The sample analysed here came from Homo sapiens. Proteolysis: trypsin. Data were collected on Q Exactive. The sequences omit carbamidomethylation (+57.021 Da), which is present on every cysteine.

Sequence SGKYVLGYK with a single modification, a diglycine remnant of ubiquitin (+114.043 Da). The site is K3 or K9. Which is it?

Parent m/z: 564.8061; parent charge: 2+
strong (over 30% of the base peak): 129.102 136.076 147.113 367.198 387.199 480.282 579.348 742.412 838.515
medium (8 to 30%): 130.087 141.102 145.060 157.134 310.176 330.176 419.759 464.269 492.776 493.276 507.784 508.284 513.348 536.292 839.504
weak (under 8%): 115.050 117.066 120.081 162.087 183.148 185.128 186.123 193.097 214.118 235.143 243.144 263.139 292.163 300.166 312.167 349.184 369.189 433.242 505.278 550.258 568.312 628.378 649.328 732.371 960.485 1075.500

K3 carries the modification: SGK(gg)YVLGYK. Supporting ion data: y3 at 367.198, y4 at 480.282 and y6 at 742.412. Fit: K3, not K9.

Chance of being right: 99%
Peak identities: 117.07 -> a2, 129.10 -> y1-H2O, 130.09 -> y1-NH3, 136.08 -> Y immonium, 145.06 -> b2, 147.11 -> y1, 235.14 -> internal YV-CO, 263.14 -> internal YV, 292.16 -> y2-H2O, 300.17 -> internal GK(gg), 310.18 -> y2, 349.18 -> y3-H2O, 367.20 -> y3, 369.19 -> b3-H2O, 387.20 -> b3, 433.24 -> internal YVLG, 480.28 -> y4, 492.78 -> y7^2, 493.28 -> y7^2 isotope, 505.28 -> internal K(gg)YV, 550.26 -> b4, 579.35 -> y5, 649.33 -> b5, 742.41 -> y6